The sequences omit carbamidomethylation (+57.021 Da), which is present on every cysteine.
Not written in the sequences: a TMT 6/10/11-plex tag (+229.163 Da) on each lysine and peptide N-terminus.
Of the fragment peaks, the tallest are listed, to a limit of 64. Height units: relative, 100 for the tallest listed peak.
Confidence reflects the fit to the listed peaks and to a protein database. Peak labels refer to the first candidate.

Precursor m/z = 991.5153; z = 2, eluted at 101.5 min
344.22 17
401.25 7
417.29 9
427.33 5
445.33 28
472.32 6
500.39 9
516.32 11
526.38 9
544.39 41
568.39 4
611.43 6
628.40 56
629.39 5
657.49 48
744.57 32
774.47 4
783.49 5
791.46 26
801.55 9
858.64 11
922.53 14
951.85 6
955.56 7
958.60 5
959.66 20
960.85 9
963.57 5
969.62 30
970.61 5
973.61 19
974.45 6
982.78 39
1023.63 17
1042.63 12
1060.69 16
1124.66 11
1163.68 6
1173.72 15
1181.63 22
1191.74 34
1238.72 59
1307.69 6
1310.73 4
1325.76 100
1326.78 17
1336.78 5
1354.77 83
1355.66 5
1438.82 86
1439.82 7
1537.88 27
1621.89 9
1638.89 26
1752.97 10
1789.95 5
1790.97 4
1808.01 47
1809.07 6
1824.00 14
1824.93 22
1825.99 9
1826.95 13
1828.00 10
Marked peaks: y6 (628.40), y7 +Y (791.46), y8 +M (922.53), y9 +T (1023.63), y10 +T (1124.66), y11 +G (1181.63), y12 +G (1238.72), y13 +S (1325.76), y14 +L (1438.82), y15 +V (1537.88), y16 +T (1638.89), b2 +NT (445.33), b3 +V (544.39), b4 +L (657.49), b5 +S (744.57), b6 +G (801.55), b7 +G (858.64), b8 +T (959.66), b9 +T (1060.69), b10 +M (1191.74), b11 +Y (1354.77), b16 (1808.01), y6-NH3 (611.43), y7-NH3 (774.47), y13-H2O (1307.69), b2-H2O (427.33), b3-H2O (526.38), b6-H2O (783.49), b9-H2O (1042.63), b10-H2O (1173.72), b11-H2O (1336.78), b16-H2O (1789.95), a2 (417.29), a3 (516.32), b1 or y3-NH3 (344.22), b14 or y16-NH3 (1621.89), precursor-H2O 2+ (982.78), y6 isotope (629.39), b8 isotope (960.85), y13 isotope (1326.78), b11 isotope (1355.66), y14 isotope (1439.82), b16 isotope (1809.07)
Putative peptide: NTVLSGGTTMYPGIADR
Conf.: very high
Modified residues: only the fixed ones; Calculated monoisotopic mass: 1981.0142 Da; Precursor error: +0.9 ppm; Backbone bonds with an ion: 12 of 16; Cleavage: one end was not made by the enzyme; Order not shown by the fragments: P12-D16

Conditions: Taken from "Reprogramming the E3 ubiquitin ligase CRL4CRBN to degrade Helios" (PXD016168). This one is from Homo sapiens. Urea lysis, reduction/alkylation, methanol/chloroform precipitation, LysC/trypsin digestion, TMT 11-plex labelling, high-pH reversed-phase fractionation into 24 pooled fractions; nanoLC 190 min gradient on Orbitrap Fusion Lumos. Recorded for this sample: run type: fraction series; strain: Jurkat; material: cells; health: T-cell acute lymphoblastic leukemia cell line; time: 4 hours; tmt channels: vehicle (DMSO) x3, ALV1 1 µM, ALV2 1 µM; fraction: 17. Enzyme used for proteolysis: trypsin. Fragment spectra were generated by CID and measured on Orbitrap Fusion Lumos. Low-resolution MS/MS; allow 0.5 m/z on fragment masses.